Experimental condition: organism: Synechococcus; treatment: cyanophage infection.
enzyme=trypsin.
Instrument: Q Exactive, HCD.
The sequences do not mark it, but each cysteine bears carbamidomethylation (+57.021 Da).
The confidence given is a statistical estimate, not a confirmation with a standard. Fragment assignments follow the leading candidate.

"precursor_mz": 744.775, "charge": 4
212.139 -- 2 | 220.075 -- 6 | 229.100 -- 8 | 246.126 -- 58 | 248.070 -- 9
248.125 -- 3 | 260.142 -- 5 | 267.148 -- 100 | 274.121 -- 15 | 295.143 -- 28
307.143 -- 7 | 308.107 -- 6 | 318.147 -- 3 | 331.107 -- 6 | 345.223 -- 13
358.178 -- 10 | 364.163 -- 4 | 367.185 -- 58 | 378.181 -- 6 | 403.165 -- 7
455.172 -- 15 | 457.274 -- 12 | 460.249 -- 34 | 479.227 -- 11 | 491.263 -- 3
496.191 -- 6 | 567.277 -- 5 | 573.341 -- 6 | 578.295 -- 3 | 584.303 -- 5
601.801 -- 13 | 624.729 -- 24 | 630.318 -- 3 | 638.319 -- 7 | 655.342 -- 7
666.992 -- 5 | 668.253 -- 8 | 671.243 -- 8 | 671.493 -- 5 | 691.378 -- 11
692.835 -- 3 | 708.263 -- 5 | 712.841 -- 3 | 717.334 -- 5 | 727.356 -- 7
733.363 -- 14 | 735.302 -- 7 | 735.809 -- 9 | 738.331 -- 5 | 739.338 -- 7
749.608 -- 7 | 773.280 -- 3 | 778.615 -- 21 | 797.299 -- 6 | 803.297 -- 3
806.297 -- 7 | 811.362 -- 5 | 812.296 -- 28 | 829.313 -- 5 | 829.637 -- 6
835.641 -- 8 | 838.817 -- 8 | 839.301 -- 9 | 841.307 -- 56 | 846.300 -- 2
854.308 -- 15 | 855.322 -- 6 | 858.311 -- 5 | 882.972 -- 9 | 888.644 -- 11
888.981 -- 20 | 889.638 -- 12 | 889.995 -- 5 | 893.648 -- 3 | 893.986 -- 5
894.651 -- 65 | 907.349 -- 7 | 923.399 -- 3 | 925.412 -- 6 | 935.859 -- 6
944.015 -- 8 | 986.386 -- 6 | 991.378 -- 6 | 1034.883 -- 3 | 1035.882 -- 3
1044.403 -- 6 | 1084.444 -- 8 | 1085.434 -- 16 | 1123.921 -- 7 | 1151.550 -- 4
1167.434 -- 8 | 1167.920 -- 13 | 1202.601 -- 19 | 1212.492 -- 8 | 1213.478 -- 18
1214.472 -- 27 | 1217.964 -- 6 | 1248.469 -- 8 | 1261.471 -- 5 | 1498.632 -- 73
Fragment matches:
| m/z | ion |
|---|---|
| 267.15 | a2 |
| 295.14 | b2 |
| 307.14 | y2 |
| 364.16 | y3 |
| 455.17 | b3 |
| 496.19 | y9²⁺ |
| 624.73 | y11²⁺ |
| 668.25 | y6 |
| 671.24 | y24⁴⁺ |
| 671.49 | y24⁴⁺+i |
| 708.26 | b18³⁺ |
| 749.61 | y20³⁺ |
| 778.62 | y21³⁺ |
| 797.30 | y7 |
| 803.30 | y14²⁺ |
| 812.30 | y22³⁺ |
| 838.82 | y15²⁺ |
| 841.31 | y23³⁺ |
| 854.31 | y8 |
| 894.65 | y24³⁺ |
| 907.35 | y16²⁺ |
| 935.86 | y17²⁺ |
| 944.02 | b25³⁺ |
| 986.39 | y18²⁺ |
| 991.38 | y9 |
| 1034.88 | y19-H2O²⁺ |
| 1123.92 | y20²⁺ |
| 1167.43 | y21²⁺ |
| 1217.96 | y22²⁺ |
| 1248.47 | y11 |
| 1261.47 | y23²⁺ |
Rank 1: FFCSTSCS[Formyl]TGHANNEPCHGEGSCGCK, probability 0.45; or FFCSTS[Formyl]CSTGHANNEPCHGEGSCGCK, probability 0.20; or FFCS[Formyl]TSCSTGHANNEPCHGEGSCGCK, probability 0.15; or FFCST[Formyl]SCSTGHANNEPCHGEGSCGCK, probability 0.10